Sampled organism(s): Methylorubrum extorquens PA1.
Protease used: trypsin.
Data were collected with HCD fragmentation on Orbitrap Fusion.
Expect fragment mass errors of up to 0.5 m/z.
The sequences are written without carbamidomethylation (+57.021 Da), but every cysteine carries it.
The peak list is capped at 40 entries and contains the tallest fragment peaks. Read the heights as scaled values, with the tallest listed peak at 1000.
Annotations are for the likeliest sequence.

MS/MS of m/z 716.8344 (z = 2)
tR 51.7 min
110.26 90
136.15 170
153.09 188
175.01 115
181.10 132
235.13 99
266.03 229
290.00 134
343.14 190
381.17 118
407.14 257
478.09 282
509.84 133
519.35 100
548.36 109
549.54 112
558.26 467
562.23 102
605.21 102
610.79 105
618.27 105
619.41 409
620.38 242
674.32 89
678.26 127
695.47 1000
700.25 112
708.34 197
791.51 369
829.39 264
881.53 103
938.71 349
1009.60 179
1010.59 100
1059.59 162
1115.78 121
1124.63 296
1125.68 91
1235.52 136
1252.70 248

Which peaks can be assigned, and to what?
110.26 -> imm(H); 136.15 -> imm(Y); 153.09 -> a1; 181.10 -> b1; 407.14 -> b3-NH3; 548.36 -> y4; 619.41 -> y5; 791.51 -> y7; 938.71 -> y8; 1009.60 -> y9; 1010.59 -> y9+i; 1124.63 -> y10; 1125.68 -> y10+i; 1252.70 -> y11

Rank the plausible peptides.
- [Carbamyl]-HQDAFGDAPIYR (90%)

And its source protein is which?
Glutamate synthase [NADPH] large chain (gltB, A0AAX3WCW4), residues 817 to 828; it is shared, with other genes numbering 1.

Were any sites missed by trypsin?
Count: 0.

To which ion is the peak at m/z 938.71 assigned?
Identity of m/z 938.71: y8 - the last 8 residues (FGDAPIYR), charge 1+.

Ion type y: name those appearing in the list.
y4, y5, y7, y8, y9, y10 and y11.